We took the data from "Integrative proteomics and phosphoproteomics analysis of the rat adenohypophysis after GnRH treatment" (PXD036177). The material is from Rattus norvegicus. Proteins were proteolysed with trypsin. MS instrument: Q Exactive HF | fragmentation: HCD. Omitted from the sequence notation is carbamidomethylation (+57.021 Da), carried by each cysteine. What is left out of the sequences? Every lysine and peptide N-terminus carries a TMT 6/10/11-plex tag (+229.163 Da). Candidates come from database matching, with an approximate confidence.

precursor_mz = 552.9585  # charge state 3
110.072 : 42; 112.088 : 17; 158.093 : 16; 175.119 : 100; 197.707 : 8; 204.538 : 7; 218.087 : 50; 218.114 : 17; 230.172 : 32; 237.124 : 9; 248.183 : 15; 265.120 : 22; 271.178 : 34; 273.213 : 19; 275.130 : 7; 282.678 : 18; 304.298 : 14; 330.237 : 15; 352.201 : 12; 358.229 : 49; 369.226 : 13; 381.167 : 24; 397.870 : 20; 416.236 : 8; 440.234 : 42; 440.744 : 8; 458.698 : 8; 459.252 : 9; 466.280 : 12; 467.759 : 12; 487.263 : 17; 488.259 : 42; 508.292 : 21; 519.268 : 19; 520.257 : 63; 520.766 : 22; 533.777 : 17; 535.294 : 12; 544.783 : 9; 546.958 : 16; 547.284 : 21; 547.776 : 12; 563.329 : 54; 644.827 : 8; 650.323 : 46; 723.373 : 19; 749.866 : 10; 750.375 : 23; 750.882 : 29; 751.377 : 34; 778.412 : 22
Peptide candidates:
1) QPHADRCPPPPR (99%)
Formula: C68[13C]4H114N23[15N]O19S
Share of listed intensity explained: 48%
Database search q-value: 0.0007
Measured neutral mass: 1655.854 Da
Stretches of unproven order: P2-D5
Peak identities:
175.119  y1
369.226  y3
466.280  y4
563.329  y5
723.373  y6
440.234  y7^2
650.323  y11^2
358.229  b1
778.412  b5
467.759  b6^2
547.776  b7^2
644.827  b9^2
158.093  y1-NH3
352.201  y3-NH3
459.252  b6-NH3^2
330.237  a1
546.958  p-H2O^3
547.284  p-NH3^3
110.072  imm(H)
112.088  imm(R-NH3)
230.172  intact tag